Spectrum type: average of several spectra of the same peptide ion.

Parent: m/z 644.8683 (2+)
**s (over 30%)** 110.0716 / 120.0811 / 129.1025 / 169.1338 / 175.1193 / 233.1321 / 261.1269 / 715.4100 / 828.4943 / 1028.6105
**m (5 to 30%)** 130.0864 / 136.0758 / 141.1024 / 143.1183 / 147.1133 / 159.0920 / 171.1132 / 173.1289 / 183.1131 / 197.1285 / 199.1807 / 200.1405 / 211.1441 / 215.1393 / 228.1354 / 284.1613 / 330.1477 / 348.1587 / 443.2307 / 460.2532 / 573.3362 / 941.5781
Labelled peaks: a2 (233.1321); y10 (1028.6105); y7 (715.4100); y1 (175.1193); b2 (261.1269); y8 (828.4943); y9 (941.5781); b3 (348.1587); b3-H2O (330.1477); b2-CH4SO (197.1285); b4-H2O (443.2307); y4 (460.2532); internal AV-CO (143.1183); y5 (573.3362); internal AV (171.1132); b3-CH4SO (284.1613)
Likeliest peptide: M(+15.99)ISLIAALAVDR
Reliability: confident, 99%
Molecular formula: C56H101N15O17S
Monoisotopic mass: 1287.7221 Da
Backbone bonds with an ion: 7 of 11
Protein: Dihydrofolate reductase (folA, P0ABQ4)
Species: Escherichia coli

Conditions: organism=Escherichia coli. The technique used to fragment the peptides was HCD.